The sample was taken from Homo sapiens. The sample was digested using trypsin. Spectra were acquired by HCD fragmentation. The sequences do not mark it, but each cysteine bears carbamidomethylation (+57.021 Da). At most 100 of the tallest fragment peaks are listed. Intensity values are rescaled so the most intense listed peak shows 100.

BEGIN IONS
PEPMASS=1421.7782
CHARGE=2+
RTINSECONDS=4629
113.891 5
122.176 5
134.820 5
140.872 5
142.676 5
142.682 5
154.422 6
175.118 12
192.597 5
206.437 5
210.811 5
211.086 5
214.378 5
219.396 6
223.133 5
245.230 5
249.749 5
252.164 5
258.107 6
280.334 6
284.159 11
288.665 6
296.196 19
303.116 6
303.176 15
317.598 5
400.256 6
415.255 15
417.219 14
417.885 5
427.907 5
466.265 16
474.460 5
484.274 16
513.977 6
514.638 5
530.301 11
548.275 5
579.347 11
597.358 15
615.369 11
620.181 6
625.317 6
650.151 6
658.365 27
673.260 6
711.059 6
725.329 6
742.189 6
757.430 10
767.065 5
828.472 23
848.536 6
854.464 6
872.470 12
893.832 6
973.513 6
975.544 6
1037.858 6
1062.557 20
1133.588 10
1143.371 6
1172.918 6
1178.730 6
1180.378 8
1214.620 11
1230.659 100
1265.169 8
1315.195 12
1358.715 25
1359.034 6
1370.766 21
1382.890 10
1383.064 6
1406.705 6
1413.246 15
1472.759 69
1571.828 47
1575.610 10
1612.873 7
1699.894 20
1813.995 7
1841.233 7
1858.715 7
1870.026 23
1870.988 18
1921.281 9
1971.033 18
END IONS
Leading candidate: LTVTSLQETGLKVNQPASFAVQLNGAR
Match probability: 99%
PTMs: none
Elemental formula: C124H208N36O40
Theoretical neutral mass: 2841.5349 Da
Observed mass: 2841.542 Da
Assignments: 175.118 (y1), 258.107 (internal-QE), 296.196 (b3-18), 303.176 (y3), 400.256 (internal-TGLK), 415.255 (b4), 417.219 (y4), 484.274 (b5-18), 530.301 (y5), 597.358 (b6-18), 615.369 (b6), 658.365 (y6), 757.430 (y7), 828.472 (y8), 854.464 (b8-18), 872.470 (b8), 973.513 (b9), 975.544 (y9), 1062.557 (y10), 1133.588 (y11), 1230.659 (y12), 1265.169 (y24^2+), 1358.715 (y13), 1370.766 (b13), 1413.246 (precursor-17^2+), 1472.759 (y14), 1571.828 (y15), 1612.873 (b15), 1699.894 (y16), 1870.026 (y18)